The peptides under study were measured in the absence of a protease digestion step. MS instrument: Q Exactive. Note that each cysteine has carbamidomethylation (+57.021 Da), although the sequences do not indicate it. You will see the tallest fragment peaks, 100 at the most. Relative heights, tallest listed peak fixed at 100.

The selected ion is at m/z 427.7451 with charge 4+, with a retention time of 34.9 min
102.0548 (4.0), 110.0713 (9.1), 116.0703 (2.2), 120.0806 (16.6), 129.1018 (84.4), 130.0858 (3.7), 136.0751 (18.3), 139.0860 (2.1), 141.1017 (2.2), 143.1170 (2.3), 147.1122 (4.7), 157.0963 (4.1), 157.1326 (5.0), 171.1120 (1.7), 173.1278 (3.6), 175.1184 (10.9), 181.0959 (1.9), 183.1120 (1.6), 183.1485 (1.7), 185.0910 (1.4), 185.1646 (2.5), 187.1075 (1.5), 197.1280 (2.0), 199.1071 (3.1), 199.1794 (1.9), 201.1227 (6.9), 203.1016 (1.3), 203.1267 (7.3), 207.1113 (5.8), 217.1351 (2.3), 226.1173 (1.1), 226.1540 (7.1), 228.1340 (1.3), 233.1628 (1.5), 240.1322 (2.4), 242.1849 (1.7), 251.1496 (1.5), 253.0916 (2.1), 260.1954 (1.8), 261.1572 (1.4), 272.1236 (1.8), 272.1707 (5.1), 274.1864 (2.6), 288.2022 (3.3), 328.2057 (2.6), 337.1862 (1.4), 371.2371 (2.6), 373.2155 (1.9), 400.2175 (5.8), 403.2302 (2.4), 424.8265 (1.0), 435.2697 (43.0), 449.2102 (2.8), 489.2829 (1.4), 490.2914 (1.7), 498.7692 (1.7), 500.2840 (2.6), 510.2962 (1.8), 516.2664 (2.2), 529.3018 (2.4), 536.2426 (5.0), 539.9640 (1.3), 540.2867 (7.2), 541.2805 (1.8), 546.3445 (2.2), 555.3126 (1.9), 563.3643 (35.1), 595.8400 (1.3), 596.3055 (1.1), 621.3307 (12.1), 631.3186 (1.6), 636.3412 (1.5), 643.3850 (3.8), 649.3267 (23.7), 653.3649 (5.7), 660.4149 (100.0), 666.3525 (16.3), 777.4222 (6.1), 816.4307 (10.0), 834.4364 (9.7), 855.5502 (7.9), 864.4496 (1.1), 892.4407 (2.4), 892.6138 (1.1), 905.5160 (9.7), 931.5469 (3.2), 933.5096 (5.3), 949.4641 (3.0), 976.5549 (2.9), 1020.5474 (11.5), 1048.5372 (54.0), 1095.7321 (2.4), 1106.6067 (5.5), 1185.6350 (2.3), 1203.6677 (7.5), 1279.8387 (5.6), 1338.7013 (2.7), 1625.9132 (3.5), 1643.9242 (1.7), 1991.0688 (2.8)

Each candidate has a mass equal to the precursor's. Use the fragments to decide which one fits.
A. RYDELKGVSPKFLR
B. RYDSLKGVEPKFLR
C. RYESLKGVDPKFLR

C
Matched b and y ions: 6 for A, 6 for B and 12 for C.

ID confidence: almost certain, 99%
What each peak is: {"102.0548": "imm E", "120.0806": "imm F", "129.1018": "int GV-CO", "136.0751": "imm Y", "157.0963": "int GV", "173.1278": "int SL-CO", "175.1184": "y1+", "183.1120": "int SL-H2O", "201.1227": "int SL", "226.1540": "int PK", "233.1628": "int FL-CO", "242.1849": "int LK", "261.1572": "int FL", "272.1236": "int GVD", "288.2022": "y2+", "400.2175": "int KGVD", "435.2697": "y3+", "449.2102": "b3+", "536.2426": "b4+", "563.3643": "y4+", "621.3307": "a5+", "631.3186": "b5-H2O+", "643.3850": "y5-NH3+", "649.3267": "b5+", "660.4149": "y5+", "777.4222": "b6+", "816.4307": "b7-H2O+", "834.4364": "b7+", "905.5160": "a8+", "933.5096": "b8+", "1020.5474": "a9+", "1048.5372": "b9+"}